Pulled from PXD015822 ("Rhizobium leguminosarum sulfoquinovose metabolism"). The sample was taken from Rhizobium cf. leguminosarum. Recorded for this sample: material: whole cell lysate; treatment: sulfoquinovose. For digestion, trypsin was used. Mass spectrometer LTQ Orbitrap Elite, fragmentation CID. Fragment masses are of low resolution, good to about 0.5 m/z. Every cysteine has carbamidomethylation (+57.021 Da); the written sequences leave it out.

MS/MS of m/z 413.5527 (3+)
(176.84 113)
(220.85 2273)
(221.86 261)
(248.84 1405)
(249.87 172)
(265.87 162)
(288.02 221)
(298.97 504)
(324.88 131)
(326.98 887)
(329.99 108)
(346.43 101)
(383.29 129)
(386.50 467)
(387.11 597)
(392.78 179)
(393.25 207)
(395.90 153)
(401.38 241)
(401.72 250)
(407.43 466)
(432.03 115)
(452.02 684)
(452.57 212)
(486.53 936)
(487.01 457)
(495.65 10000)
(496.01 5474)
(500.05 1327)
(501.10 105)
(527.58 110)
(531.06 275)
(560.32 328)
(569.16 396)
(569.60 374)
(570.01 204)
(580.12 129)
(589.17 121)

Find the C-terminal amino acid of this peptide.
The residue is lysine (K).

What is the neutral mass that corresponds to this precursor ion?
1237.636 Da, found by subtracting 1.00728 from the m/z and multiplying the difference by 3.

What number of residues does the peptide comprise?
It has 11 residues.

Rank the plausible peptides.
TFSMIKPDATK
P(correct): 0.99

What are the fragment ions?
220.85 = y6+++; 248.84 = b2; 495.65 = y9++; 569.60 = y10++

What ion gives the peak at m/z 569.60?
The peak at m/z 569.60 is the ion y10++, which here means the last 10 residues (FSMIKPDATK), charge 2+.

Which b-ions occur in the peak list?
b2.

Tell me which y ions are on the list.
y6, y9 and y10.